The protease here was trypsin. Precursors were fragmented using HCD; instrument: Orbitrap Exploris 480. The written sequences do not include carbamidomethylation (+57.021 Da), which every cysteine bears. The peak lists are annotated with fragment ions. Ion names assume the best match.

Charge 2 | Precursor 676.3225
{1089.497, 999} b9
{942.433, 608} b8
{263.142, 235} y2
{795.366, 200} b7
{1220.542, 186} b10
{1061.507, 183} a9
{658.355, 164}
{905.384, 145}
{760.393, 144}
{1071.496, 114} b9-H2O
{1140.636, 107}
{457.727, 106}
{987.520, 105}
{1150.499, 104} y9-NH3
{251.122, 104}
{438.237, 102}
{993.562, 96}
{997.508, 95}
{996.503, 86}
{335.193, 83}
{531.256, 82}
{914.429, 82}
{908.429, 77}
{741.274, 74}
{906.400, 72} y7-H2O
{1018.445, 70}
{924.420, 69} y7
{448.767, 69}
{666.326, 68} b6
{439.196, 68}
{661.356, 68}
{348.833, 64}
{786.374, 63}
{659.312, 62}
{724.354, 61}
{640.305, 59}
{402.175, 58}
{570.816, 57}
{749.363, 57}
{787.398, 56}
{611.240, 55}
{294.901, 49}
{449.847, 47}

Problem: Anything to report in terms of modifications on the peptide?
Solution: No modifications to list.

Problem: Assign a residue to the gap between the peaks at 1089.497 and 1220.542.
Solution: It works out to 131.045, which fits methionine (M) (residue mass 131.040).

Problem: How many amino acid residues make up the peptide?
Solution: Peptide length = 11 residues.

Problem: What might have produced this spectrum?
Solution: ALQDTHEFFML, very strong

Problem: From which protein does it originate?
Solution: Hemin transport protein HemS (hemS, Q1DCP8), residues 204 to 214.

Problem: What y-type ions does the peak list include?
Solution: y2 and y7.

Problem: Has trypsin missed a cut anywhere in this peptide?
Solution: No, none.